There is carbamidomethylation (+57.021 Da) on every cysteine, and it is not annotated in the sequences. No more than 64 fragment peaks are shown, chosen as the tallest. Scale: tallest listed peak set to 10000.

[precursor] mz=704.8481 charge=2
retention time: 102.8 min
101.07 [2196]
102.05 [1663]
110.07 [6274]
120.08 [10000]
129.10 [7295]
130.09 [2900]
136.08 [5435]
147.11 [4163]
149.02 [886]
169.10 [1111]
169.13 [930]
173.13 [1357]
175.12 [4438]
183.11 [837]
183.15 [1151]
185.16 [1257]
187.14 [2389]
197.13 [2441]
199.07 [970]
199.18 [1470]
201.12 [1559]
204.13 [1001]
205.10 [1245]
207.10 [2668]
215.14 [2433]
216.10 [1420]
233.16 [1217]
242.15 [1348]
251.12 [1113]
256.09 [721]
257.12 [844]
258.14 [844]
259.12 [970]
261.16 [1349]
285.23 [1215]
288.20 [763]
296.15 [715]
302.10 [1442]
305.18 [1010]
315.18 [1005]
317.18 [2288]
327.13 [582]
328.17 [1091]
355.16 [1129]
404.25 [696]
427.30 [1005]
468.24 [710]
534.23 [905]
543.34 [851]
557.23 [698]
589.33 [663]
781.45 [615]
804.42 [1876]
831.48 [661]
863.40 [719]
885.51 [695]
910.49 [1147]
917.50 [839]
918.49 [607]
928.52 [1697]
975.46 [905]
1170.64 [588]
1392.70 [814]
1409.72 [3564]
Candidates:
* ESQINAIEETFK, probability 60%
Precursor neutral mass: 1407.682 Da
Annotated peaks: 120.08 [immonium F]; 129.10 [y1-H2O]; 147.11 [y1]; 130.09 [y1-NH3]; 101.07 [immonium Q]; 102.05 [a1]; 199.07 [b2-H2O]; 327.13 [b3-H2O]

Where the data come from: In terms of species, the sample is from Schistosoma mansoni. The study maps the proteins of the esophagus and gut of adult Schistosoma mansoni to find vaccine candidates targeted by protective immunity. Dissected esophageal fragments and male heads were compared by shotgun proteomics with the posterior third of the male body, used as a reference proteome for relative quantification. Conditions of this sample: material: male head; time: adult, 45 days after mouse infection; sex: male. Proteolytic enzyme: trypsin.